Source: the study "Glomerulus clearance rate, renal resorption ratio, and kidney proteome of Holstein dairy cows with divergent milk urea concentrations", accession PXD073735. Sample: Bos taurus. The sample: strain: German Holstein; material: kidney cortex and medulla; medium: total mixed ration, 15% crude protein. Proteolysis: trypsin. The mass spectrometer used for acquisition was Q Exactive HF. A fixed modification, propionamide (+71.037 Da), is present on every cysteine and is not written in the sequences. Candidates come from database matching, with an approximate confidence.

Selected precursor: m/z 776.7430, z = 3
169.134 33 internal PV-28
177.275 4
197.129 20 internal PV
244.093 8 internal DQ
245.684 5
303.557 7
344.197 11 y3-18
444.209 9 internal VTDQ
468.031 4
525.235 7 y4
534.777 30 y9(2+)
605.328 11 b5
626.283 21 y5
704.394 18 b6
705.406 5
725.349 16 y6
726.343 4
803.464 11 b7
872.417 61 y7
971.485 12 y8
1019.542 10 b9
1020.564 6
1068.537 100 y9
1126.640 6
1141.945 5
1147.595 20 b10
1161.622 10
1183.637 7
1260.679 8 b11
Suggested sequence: VKDVYVVTDQIPVFVTM[Dioxidation]SQK
Confidence in the match: 0.85
Theoretical neutral mass: 2327.2083 Da | Error: -0.5 ppm | Bond coverage: 11 of 19 | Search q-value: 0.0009 | Neutral mass: 2327.207 Da | Residues whose order the peaks leave open: V1-Y5, T8-D9, M17-K20